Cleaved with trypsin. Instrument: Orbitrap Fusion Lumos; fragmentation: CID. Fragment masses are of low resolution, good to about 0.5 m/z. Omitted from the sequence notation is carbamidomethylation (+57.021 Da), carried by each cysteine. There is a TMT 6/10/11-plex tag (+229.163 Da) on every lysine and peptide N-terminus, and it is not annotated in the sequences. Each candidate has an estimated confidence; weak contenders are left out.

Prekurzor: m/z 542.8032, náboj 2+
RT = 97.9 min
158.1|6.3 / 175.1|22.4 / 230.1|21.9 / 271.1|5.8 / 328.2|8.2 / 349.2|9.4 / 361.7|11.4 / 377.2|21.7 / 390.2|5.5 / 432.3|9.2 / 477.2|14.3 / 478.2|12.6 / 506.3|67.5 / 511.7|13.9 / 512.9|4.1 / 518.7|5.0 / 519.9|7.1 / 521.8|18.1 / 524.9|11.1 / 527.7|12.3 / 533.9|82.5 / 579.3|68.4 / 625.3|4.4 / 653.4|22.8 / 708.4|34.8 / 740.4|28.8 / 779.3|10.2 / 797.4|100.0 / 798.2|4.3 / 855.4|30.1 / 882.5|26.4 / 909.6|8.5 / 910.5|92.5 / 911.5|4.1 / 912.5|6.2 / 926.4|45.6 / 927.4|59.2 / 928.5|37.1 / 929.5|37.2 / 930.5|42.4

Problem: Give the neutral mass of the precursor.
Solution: Evaluating 2 × (m/z − 1.00728) gives 1083.592 Da.

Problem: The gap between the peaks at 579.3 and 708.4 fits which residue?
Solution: A difference of 129.1 is observed; it matches glutamate (E), residue mass 129.0.

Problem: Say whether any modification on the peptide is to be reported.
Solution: Modifications to report: none.

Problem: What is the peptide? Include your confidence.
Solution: FEFSGLR, 0.99

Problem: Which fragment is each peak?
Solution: y1 (175.1); y4 (432.3); y5 (579.3); y6 (708.4); b1 (377.2); b2 (506.3); b3 (653.4); b4 (740.4); b5 (797.4); b6 (910.5); y1-NH3 (158.1); y2-NH3 (271.1); y3-NH3 (328.2); b5-H2O (779.3); a1 (349.2); a3 (625.3); a6 (882.5); prec-H2O^2 (533.9); b5 iso1 (798.2); b6 iso1 (911.5)

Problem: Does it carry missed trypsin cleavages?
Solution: No missed sites.